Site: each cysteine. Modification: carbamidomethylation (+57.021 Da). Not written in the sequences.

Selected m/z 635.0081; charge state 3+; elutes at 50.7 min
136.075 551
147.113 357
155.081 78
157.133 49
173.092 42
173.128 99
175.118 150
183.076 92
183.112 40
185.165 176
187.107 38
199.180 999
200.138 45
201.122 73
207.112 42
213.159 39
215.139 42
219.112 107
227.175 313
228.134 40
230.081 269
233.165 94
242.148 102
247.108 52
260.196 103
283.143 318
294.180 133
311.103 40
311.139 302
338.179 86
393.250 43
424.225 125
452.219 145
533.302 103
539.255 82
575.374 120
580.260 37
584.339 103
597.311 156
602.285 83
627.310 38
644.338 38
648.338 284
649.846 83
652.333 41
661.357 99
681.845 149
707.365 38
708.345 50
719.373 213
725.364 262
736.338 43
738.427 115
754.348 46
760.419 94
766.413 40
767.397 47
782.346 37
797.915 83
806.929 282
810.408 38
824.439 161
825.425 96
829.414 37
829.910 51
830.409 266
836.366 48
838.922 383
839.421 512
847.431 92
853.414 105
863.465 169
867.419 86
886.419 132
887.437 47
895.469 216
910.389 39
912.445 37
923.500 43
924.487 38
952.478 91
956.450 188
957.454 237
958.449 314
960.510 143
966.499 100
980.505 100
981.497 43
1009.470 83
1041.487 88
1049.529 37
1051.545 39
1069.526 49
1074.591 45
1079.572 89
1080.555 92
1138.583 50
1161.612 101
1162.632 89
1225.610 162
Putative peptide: ILGSGLHSSQVVQGM(+15.99)VFK, 99%
Elemental formula: C84H139N23O25S | Share of listed intensity explained: 40% | Bond coverage: 14 of 17 | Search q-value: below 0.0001 | Protein: T-complex protein 1 subunit theta (100116313, A0A7M7J578) | Organism: Nasonia vitripennis | Residues the ladder does not order: S4-L6, G14-M15
Interpreted peaks: a(2)+ (199.180), y(16)++ 13C (839.421), y(16)++ (838.922), y(1)+ (147.113), b(2)+ (227.175), y(16)-NH3++ (830.409), y(6)+ (725.364), y(17)++ (895.469), y(17)-CH4SO++ (863.465), y(11)+ (1225.610), y(7)+ (824.439), y(5)+ (597.311), y(12)++ (681.845), y(2)+ (294.180), b(12)-NH3+ (1161.612), b(10)+ (980.505), b(11)+ (1079.572), LHS internal (338.179), y(12)-CH4SO++ (649.846), y(16)-H2O++ (829.910), y(10)+ (1138.583), y(6)-NH3+ (708.345), y(10)-CH4SO+ (1074.591), y(3)+ (393.250), y(8)+ (923.500), y(9)+ (1051.545), y(15)++ (810.408)
Further peaks fit a co-eluting peptide: YFIQAPSAVM(+15.99)K (2+), giving b(2)+ (311.139), b(3)+ (424.225), y(6)+ (648.338), y(7)+ (719.373), y(8)+ (847.431), y(9)+ (960.510)

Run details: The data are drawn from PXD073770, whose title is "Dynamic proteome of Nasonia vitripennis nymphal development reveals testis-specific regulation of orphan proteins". The analysed material came from Nasonia vitripennis. Tissues crushed in liquid nitrogen, lysed in PBS with 0.1% SDS and protease inhibitors; 15 µg short-run SDS-PAGE, single band in-gel reduced, alkylated, trypsin-digested; label-free nanoLC-MS/MS on Q Exactive HF. Digestion of the proteins employed trypsin. Instrument = Q Exactive HF.